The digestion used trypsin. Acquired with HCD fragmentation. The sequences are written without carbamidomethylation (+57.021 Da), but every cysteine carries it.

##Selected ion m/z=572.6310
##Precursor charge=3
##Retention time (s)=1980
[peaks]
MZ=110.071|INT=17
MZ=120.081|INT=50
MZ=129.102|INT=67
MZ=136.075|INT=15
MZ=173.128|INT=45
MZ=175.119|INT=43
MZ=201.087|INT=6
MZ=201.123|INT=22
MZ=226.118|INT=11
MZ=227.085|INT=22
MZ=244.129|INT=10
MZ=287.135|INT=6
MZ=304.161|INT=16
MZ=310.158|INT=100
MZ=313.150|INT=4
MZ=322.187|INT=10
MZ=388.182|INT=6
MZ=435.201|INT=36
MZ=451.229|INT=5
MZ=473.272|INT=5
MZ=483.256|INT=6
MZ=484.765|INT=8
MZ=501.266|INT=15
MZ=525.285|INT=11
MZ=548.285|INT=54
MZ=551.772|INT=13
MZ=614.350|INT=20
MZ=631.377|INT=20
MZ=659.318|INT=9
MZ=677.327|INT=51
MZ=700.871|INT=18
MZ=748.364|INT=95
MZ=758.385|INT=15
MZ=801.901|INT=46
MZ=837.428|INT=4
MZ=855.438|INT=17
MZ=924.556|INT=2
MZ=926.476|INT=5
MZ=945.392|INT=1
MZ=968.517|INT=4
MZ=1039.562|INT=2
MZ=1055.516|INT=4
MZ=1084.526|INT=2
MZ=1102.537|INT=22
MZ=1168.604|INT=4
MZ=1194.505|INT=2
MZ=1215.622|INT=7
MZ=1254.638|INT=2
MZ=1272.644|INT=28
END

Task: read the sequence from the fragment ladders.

The precursor is at m/z 572.6310, its charge is 3+, and its neutral mass is 1714.871 Da.

y series, read from the C-terminus, starting from water plus a proton (19.018):
y1 175.119: +156.101 = R
y2 304.161: +129.042 = E
y3 435.201: +131.040 = M
y4 548.285: +113.084 = L/I
y5 677.327: +129.042 = E
y6 748.364: +71.037 = A
y7 1102.537: +354.173 = K(+226.08)
y8 1215.622: +113.085 = L/I
y9 1272.644: +57.022 = G
From the end of the y ladder to the whole peptide (MH+): 443.23 = a stretch that the mass alone does not identify

The b ions, taken from the N-terminus, build up from a proton (1.007):
b2 201.123: +200.116 = perhaps L/I + S, or T + V (order unknown)
b? 501.266: +300.143 = a stretch that the mass alone does not identify
b? 614.350: +113.084 = L/I
b? 968.517: +354.167 = K(+226.08)
b? 1039.562: +71.045 = A
b? 1168.604: +129.042 = E

b 201.123 plus y 1272.644 differs from the neutral mass plus two protons by 243.12 = perhaps D + K, or G + W, or R + S (order unknown)

Partial sequence: (200.116 Da)(243.12 Da)GLK(+226.08)AELMER. L = Leu or Ile.

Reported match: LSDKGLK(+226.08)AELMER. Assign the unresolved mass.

200.116 Da is LS, whose residues add up to 200.116.
243.12 Da is DK, whose residues add up to 243.122.
Its calculated mass is 1714.875 Da, and the precursor gives 1714.871.

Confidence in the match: 90%
Assigned peaks: 175.119 y1, 304.161 y2, 435.201 y3, 548.285 y4, 677.327 y5, 748.364 y6, 1102.537 y7, 551.772 y7 2+, 1215.622 y8, 1272.644 y9, 700.871 y10 2+, 758.385 y11 2+, 801.901 y12 2+, 201.123 b2, 501.266 b5, 614.350 b6, 968.517 b7, 484.765 b7 2+, 1039.562 b8, 1168.604 b9, 287.135 y2-NH3, 659.318 y5-H2O, 1084.526 y7-H2O, 1254.638 y9-H2O, 483.256 b5-H2O, 173.128 a2, 473.272 a5, 201.087 internal AE, 244.129 internal DK, 388.182 internal SDKG, 525.285 internal GLK(+226.08)